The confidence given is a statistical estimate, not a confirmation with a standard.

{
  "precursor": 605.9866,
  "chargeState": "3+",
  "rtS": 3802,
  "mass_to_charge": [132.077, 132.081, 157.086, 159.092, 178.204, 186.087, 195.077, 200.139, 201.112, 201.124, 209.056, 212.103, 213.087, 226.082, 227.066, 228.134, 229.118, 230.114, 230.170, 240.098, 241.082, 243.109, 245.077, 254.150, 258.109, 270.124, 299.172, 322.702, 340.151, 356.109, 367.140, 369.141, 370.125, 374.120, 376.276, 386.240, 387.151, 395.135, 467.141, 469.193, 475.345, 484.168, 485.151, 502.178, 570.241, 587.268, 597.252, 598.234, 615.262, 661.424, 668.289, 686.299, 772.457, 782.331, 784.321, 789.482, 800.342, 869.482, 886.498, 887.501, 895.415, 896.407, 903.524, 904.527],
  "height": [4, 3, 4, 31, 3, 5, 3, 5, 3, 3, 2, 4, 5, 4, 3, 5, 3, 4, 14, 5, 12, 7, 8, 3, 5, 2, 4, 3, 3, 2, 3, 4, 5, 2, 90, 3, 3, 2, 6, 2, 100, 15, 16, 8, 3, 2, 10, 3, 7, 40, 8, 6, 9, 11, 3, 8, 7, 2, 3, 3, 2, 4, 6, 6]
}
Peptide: QEEDLANINQWVK[TMT6plex] [near certain]
PTMs: a TMT 6/10/11-plex tag on K13
Chemical formula: C77[13C]4H127N20[15N]O26
Intensity explained: 88%
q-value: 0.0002
From protein: Alpha-2-antiplasmin (Serpinf2, Q61247)
Residues: 197-209
Marked peaks:
immonium W: 159.09
AN internal: 186.09
NI-CO internal: 200.14
DL-CO internal: 201.12
ED-H2O internal: 227.07
NI internal: 228.13
DL internal: 229.12
a2: 230.11
whole tag: 230.17
b2-H2O: 240.10
b2-NH3: 241.08
NQ internal: 243.11
ED internal: 245.08
b2: 258.11
LAN internal: 299.17
y3-NH3++: 322.70
EED-H2O internal: 356.11
b3-H2O: 369.14
b3-NH3: 370.13
EED internal: 374.12
y1: 376.28
b3: 387.15
y2: 475.35
b4-H2O: 484.17
b4-NH3: 485.15
b4: 502.18
a5: 587.27
b5-H2O: 597.25
b5-NH3: 598.23
b5: 615.26
y3: 661.42
b6-H2O: 668.29
b6: 686.30
y4-NH3: 772.46
b7-H2O: 782.33
y4: 789.48
b7: 800.34
y5-NH3: 886.50
y5-NH3 M+1: 887.50
b8-H2O: 895.42
b8-NH3: 896.41
y5: 903.52
y5 M+1: 904.53

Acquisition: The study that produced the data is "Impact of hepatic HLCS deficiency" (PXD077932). The sample under study is from Mus musculus. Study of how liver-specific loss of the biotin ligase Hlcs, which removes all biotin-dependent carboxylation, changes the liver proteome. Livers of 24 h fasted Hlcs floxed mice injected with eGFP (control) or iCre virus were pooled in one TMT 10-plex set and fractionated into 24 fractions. Sample details: run type: fraction series; material: liver; genotype: Hlcs floxed; time: 24 h fasted; tmt mix: eGFP-injected control and iCre-injected Hlcs liver knockout; fraction: 18. The digestion used trypsin. Spectra were acquired by HCD fragmentation; the instrument was Orbitrap Fusion Lumos.